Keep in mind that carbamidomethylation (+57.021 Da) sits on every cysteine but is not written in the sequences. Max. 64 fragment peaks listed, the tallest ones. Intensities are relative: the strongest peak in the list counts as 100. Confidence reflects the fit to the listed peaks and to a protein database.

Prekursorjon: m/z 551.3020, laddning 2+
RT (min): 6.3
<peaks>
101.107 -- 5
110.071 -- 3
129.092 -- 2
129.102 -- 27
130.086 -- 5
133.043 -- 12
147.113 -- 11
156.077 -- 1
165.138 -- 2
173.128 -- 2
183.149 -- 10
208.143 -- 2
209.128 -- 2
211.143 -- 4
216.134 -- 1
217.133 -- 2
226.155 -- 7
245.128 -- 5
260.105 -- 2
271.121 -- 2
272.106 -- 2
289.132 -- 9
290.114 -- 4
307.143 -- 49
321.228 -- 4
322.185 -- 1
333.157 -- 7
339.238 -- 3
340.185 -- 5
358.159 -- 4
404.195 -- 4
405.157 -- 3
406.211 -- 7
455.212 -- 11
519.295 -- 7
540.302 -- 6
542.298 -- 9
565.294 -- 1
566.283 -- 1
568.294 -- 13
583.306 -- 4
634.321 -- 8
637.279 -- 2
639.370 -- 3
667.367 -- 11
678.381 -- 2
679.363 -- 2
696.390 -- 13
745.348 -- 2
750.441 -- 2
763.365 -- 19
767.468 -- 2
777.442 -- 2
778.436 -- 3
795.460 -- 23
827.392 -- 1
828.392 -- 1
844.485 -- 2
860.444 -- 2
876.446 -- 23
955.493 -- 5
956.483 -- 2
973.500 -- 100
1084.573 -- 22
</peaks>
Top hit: KPLEDLVCK
Match probability: 99%
Other candidates: none
PTMs: only the fixed ones; Formula: C48H84N12O15S; Mass error: -0.5 ppm; Cleavages seen: 8 of 8; Observed mass: 1100.589 Da; Order not shown by the fragments: none
Marked peaks: 101.107 a1, 129.102 y1-H2O, 130.086 y1-NH3, 133.043 imm. C(cam), 147.113 y1, 183.149 int. PL-CO, 208.143 b2-H2O, 209.128 b2-NH3, 211.143 int. PL, 226.155 b2, 260.105 int. VC, 289.132 y2-H2O, 290.114 y2-NH3, 307.143 y2, 321.228 b3-H2O, 339.238 b3, 340.185 b6-NH3 2+, 358.159 int. LED, 406.211 y3, 455.212 int. PLED, 519.295 y4, 542.298 p-H2O 2+, 565.294 b5-H2O, 566.283 b5-NH3, 568.294 int. PLEDL, 583.306 b5, 634.321 y5, 667.367 int. PLEDLV, 678.381 b6-H2O, 679.363 b6-NH3, 696.390 b6, 745.348 y6-H2O, 763.365 y6, 767.468 a7, 777.442 b7-H2O, 778.436 b7-NH3, 795.460 b7, 876.446 y7, 955.493 b8, 973.500 y8

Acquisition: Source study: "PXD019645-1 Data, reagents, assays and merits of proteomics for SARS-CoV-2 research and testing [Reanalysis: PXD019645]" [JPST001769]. Protease: trypsin. The instrument used was Orbitrap Fusion Lumos.